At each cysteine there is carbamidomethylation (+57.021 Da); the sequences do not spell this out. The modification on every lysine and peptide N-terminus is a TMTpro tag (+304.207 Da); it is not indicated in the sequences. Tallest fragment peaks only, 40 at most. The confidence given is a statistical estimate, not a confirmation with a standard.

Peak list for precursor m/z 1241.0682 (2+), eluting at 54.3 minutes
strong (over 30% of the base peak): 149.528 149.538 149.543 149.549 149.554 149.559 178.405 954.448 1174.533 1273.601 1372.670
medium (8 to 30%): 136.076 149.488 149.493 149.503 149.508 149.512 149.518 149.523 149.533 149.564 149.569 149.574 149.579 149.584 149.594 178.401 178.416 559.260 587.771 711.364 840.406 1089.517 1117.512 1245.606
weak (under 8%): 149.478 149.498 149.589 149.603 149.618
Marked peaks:
b3 +YNE: 711.364
b4 +E: 840.406
b5 +N: 954.448
b6 +Y: 1117.512
b7 +G: 1174.533
b8 +V: 1273.601
b9 +V: 1372.670
a6: 1089.517
a8: 1245.606
immonium Y: 136.076
Possible peptides:
1) YNEENYGVVSTYDSSLSSY (90%)
Modifications: only the fixed ones
Theoretical neutral mass: 2480.1192 Da
Precursor error: +1.1 ppm
Intensity explained: 26%
Bond coverage: 7 of 18
Protein: Ataxin-2 (ATXN2, Q99700)
Residues: 404-422
Organism: Homo sapiens
Precursor neutral mass: 2480.122 Da

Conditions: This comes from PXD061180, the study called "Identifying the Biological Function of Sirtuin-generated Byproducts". The sample was obtained from Homo sapiens. Sample details: strain: HCT116; material: cell lysate; extract: soluble fraction after 48-58 °C heat gradient; multiplexed treatments: water control, O-acetyl-ADP-ribose, ADP-ribose, nicotinamide, NAD, AMP (1 mM each). Cleavage enzyme: trypsin. The measurements used Orbitrap Fusion Lumos as the mass spectrometer and HCD for fragmentation.